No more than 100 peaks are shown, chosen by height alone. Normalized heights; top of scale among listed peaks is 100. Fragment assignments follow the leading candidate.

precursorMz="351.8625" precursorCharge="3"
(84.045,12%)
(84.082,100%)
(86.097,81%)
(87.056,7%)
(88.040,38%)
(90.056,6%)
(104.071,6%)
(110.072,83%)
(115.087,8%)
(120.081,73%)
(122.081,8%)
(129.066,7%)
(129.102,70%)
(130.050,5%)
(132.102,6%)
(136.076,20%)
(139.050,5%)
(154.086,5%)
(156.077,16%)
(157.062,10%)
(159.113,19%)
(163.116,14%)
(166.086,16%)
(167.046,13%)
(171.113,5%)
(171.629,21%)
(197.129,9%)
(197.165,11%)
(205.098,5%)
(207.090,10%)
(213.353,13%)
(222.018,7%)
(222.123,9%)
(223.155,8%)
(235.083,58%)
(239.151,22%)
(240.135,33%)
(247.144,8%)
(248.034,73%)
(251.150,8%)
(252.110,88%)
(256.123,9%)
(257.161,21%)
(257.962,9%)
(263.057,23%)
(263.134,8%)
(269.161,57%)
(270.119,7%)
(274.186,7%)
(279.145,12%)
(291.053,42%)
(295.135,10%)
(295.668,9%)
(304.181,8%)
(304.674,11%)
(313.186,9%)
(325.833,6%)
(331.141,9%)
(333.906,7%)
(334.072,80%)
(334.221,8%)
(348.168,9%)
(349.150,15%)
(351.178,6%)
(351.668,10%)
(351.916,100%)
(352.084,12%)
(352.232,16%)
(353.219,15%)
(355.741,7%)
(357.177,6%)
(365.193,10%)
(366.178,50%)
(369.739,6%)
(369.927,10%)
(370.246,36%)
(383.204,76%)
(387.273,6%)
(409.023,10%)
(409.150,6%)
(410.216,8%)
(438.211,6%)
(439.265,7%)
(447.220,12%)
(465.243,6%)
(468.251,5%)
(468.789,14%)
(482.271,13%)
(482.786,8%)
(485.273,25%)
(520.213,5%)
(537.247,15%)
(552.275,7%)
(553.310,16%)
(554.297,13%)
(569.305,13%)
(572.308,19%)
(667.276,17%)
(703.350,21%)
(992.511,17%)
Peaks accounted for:
* 84.082 = Imm-K-NH3
* 110.072 = Imm-H
* 86.097 = Imm-L/I
* 383.204 = y3
* 269.161 = y2
* 366.178 = y3-NH3
* 88.040 = Imm-D
* 370.246 = b3
* 240.135 = b2-NH3
* 485.273 = b4
* 239.151 = b2-H2O
* 257.161 = b2
* 572.308 = b5
* 569.305 = y5
* 554.297 = b5-H2O
* 482.271 = y4
* 84.045 = Imm-Q-NH3
* 365.193 = y3-H2O
* 251.150 = y2-H2O
* 552.275 = y5-NH3
* 87.056 = Imm-N
* 465.243 = y4-NH3
* 438.211 = internal SVNH
* 357.177 = internal QID
* 351.178 = internal VNH
* 132.102 = y1
* 468.251 = b4-NH3
Ranking: {"KQIDSVNHI": 0.99}
Modifications: none
Share of listed intensity explained: 37%
Bonds covered: 7 of 8
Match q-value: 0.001
Protein match: Elongator complex protein 1 (ELP1, O95163)
Observed mass: 1052.566 Da

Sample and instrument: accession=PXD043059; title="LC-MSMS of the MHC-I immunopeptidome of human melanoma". The analysed material came from Homo sapiens. Sample conditions: extract: MHC class I immunoprecipitated peptides. The workflow contained no protease digestion step. MS used: orbitrap.